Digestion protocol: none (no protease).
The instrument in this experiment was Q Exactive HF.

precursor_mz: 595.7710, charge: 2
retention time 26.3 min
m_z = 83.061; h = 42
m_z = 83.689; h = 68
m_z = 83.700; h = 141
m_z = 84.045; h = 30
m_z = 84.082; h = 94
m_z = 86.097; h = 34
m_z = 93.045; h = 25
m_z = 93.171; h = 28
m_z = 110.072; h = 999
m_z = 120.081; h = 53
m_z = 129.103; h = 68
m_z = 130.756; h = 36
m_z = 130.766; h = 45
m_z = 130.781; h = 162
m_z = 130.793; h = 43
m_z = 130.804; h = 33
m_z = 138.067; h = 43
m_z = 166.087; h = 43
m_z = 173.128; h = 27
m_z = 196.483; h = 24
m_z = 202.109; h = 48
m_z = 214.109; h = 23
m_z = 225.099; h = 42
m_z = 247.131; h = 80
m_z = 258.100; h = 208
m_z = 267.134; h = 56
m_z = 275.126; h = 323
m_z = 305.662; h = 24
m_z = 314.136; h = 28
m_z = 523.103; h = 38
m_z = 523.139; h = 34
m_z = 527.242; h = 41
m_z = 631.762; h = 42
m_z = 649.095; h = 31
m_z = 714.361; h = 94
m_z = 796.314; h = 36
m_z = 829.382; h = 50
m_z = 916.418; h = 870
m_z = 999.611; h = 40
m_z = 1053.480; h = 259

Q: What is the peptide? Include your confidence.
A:
1. HHSDRYQTF (prob. 99%)

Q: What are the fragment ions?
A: imm H at 110.072 | y7 at 916.418 | b2 at 275.126 | y8 at 1053.480 | y5 at 714.361 | a2 at 247.131 | y2 at 267.134 | imm F at 120.081 | y6 at 829.382 | y1 at 166.087 | HS internal at 225.099 | y8^2 at 527.242 | imm Q-NH3 at 84.045

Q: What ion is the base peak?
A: The identity of the m/z 110.072 peak is imm H: the immonium ion of histidine.